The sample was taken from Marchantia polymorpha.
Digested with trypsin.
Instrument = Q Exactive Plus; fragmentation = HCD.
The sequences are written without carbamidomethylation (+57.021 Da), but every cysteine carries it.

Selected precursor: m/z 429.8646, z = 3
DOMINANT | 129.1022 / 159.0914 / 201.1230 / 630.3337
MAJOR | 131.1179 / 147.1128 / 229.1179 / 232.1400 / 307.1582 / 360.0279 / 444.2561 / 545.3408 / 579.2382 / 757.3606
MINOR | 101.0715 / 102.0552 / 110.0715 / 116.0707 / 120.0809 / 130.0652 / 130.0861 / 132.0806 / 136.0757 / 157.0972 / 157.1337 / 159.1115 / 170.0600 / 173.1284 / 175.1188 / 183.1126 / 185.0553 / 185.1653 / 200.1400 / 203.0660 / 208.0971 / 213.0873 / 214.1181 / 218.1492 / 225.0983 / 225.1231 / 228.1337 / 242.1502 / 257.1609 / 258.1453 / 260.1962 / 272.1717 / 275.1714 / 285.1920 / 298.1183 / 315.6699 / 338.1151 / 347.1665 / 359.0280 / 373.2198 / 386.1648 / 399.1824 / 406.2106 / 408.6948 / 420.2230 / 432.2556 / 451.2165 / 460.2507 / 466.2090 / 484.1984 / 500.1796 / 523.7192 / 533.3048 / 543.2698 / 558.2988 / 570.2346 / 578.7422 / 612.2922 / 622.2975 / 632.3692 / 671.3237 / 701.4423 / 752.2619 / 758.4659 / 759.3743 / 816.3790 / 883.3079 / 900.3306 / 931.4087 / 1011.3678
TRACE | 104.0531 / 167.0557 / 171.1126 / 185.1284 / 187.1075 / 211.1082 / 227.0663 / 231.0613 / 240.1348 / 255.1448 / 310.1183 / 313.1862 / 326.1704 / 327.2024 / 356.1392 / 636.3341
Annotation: 101.0715 immonium Q; 104.0531 immonium M; 110.0715 immonium H; 129.1022 y1-H2O; 130.0861 y1-NH3; 147.1128 y1; 159.0914 immonium W; 225.1231 b2-NH3; 242.1502 b2; 257.1609 y2-H2O; 258.1453 y2-NH3; 275.1714 y2; 356.1392 internal-SHM; 406.2106 y3; 408.6948 y6²⁺; 466.2090 y7²⁺; 484.1984 internal-SHMQ; 523.7192 y8²⁺; 543.2698 y4; 578.7422 y9-H2O²⁺; 579.2382 y9-NH3²⁺; 612.2922 y5-H2O; 816.3790 y6; 931.4087 y7
Call: LQDDWSHMQK, 99%
Intensity explained: 30%
Backbone bonds with an ion: 7 of 9
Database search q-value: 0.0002
Measured neutral mass: 1286.572 Da
Order taken from the database: L1-Q2, W5-S6
Likely interfering peptide: VEWATPR/2 at m/z 429.73, with 175.1188 y1; 229.1179 b2; 272.1717 y2; 373.2198 y3; 444.2561 y4; 630.3337 y5; 759.3743 y6